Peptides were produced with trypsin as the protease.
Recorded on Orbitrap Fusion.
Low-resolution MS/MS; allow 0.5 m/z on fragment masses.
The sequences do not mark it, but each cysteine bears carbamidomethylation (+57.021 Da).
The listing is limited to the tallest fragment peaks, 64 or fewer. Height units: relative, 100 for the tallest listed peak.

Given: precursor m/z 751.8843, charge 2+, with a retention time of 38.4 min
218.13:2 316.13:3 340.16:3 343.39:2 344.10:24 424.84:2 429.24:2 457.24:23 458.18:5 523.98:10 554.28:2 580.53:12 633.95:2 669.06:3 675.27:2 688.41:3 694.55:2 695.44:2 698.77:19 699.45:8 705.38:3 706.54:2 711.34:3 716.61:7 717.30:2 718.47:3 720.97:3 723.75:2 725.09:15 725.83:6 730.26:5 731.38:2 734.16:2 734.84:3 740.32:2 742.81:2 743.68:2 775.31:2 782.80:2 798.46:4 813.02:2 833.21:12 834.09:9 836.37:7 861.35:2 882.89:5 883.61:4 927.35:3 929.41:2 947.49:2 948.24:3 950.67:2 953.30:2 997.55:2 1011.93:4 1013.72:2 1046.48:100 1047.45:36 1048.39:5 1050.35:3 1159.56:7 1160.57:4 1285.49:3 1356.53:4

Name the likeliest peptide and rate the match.
DDILPIMENMIAK [firm, 99%]

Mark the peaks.
218.13 = y2 | 316.13 = a3 | 344.10 = b3 | 429.24 = a4 | 457.24 = b4 | 458.18 = b4+i | 523.98 = y9²⁺ | 554.28 = b5 | 580.53 = y10²⁺ | 705.38 = y6 | 706.54 = y6+i | 742.81 = prec-H2O²⁺ | 798.46 = b7 | 836.37 = y7 | 927.35 = b8 | 1046.48 = y9 | 1047.45 = y9+i | 1159.56 = y10 | 1160.57 = y10+i | 1285.49 = b11 | 1356.53 = b12

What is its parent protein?
Aspartate--tRNA ligase (aspS, A0AAC9QTV8), residues 249 to 261.

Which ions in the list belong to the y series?
y2, y6, y7, y9 and y10.

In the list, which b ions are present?
b3, b4, b5, b7, b8, b11 and b12.

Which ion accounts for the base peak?
The peak at m/z 1046.48 comes from y9, that is, the last 9 residues (PIMENMIAK), charge 1+.